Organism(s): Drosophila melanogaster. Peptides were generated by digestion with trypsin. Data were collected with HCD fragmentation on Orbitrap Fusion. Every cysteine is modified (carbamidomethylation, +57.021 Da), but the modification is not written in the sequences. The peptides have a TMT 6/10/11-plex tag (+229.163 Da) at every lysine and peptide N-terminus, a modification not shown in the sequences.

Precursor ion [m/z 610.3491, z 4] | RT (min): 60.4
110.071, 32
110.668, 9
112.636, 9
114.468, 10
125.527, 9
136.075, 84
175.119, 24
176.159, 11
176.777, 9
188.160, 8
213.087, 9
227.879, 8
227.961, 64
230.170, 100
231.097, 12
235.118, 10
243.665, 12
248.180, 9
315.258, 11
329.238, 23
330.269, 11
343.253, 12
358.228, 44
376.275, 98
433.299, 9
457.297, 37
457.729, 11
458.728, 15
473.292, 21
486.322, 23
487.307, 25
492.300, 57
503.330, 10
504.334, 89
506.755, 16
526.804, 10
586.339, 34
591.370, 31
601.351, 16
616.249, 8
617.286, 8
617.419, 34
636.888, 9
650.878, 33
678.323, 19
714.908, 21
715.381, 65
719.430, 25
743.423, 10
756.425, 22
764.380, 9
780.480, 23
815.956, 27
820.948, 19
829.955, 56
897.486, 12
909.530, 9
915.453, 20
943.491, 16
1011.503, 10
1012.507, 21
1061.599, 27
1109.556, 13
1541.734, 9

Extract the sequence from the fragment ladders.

The 4+ precursor ion, m/z 610.3491, has neutral mass 2437.367 Da.

y series from the C-terminal end, starting value H2O + H+ (19.018):
y1 376.275: +357.257 = K(+229.16)
y2 504.334: +128.059 = Q
y3 617.419: +113.085 = L/I
y4 780.480: +163.061 = Y
y5 909.530: +129.050 = E
Mass difference, last y ion to MH+: 1528.84 = an unassigned stretch

The b series goes from the N-terminus, and its starting value is a proton (1.007):
b1 358.228: +357.221 = Q with the terminal +229.16
b2 457.297: +99.069 = V
b3 586.339: +129.042 = E
b4 715.381: +129.042 = E
b6 943.491: +228.110 = a gap that could be D + L/I, or E + V, or M + P

b 943.491 plus y 909.530 differs from the neutral mass plus two protons by 586.36 = an unassigned stretch

Together the steps give QVEE[gap 228.110][gap 586.36]EYLQK, with each open stretch written as its mass. Each L may be isoleucine.

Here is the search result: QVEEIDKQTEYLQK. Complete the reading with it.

- ID: calculated 228.111, observed 228.110
- K[TMT6plex]QT: calculated 586.364, observed 586.36
Peptide mass: 2437.367 Da (calculated).

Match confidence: almost certain, 99%
Interpreted peaks:
mz,ion
136.075,immonium Y
213.087,TE-H2O internal
230.170,whole tag
231.097,TE internal
358.228,b_1
376.275,y_1
457.297,b_2
473.292,DK internal
486.322,y_2-H2O
487.307,y_2-NH3
504.334,y_2
586.339,b_3
601.351,DKQ internal
617.419,y_3
650.878,b_7^2
714.908,b_8^2
715.381,b_4
756.425,b_9-H2O^2
780.480,y_4
820.948,b_10-H2O^2
829.955,b_10^2
909.530,y_5
943.491,b_6